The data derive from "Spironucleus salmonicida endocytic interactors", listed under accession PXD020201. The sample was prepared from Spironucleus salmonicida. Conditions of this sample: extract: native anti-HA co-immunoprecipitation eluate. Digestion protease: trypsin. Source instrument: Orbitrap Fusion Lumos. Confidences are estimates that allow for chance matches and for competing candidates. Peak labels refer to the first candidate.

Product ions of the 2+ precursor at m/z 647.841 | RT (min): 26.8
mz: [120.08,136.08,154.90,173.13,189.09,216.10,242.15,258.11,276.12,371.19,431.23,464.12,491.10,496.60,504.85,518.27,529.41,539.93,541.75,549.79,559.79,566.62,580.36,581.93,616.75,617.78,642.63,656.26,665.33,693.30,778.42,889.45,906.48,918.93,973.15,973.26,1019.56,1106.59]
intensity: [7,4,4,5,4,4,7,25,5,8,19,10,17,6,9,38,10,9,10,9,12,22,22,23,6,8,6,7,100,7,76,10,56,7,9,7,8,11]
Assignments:
431.23 y5
518.27 y6 +S
665.33 y7 +F
778.42 y8 +I
906.48 y9 +Q
1019.56 y10 +L
1106.59 y11 +S
189.09 b2 +TS
276.12 b3 +S
889.45 y9-NH3
258.11 b3-H2O
371.19 b4-H2O
242.15 internal LQ
120.08 imm F
Plausible peptides:
#1 TSSLQIFSAAGGR | 99%
PTMs: none
Elemental formula: C55H91N17O19
Calculated mass: 1293.6677 Da
Explained intensity: 61%
Bonds covered: 7 of 12
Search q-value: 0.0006
Protein's organism: Spironucleus salmonicida
Precursor neutral mass: 1293.667 Da